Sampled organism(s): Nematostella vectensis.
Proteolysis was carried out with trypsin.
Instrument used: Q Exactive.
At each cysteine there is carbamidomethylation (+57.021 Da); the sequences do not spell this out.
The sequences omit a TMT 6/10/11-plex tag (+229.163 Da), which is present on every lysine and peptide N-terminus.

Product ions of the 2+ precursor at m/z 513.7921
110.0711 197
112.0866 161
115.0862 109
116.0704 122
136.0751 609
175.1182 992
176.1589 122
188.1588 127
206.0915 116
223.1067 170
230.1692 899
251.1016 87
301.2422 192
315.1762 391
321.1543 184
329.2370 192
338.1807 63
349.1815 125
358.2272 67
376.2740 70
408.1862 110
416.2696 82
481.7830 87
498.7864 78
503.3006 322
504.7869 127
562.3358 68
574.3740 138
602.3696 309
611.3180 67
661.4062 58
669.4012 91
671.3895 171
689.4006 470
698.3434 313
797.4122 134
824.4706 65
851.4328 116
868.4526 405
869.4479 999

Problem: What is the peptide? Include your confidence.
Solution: VSSVSYR
P(correct): 99%
Alternative assignments: none found

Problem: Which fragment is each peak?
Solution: 175.1182 [y1 +R], 338.1807 [y2 +Y], 611.3180 [y5 +SVS], 698.3434 [y6 +S], 329.2370 [b1 +V], 416.2696 [b2 +S], 503.3006 [b3 +S], 602.3696 [b4 +V], 689.4006 [b5 +S], 321.1543 [y2-NH3], 408.1862 [y3-NH3], 671.3895 [b5-H2O], 301.2422 [a1], 574.3740 [a4], 661.4062 [a5], 504.7869 [precursor-H2O++], 223.1067 [int. SY-CO], 251.1016 [int. SY], 112.0866 [R-NH3 immonium], 136.0751 [Y immonium], 230.1692 [tag ion]

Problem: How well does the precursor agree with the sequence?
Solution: The deviation from the calculated m/z of 513.7927 is -1.2 ppm.

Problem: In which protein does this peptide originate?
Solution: C2 DOCK-type domain-containing protein (NEMVEDRAFT_v1g123, A7SWP8), residues 247 to 253.

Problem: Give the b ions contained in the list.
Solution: b1, b2, b3, b4 and b5.

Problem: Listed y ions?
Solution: y1, y2, y5 and y6.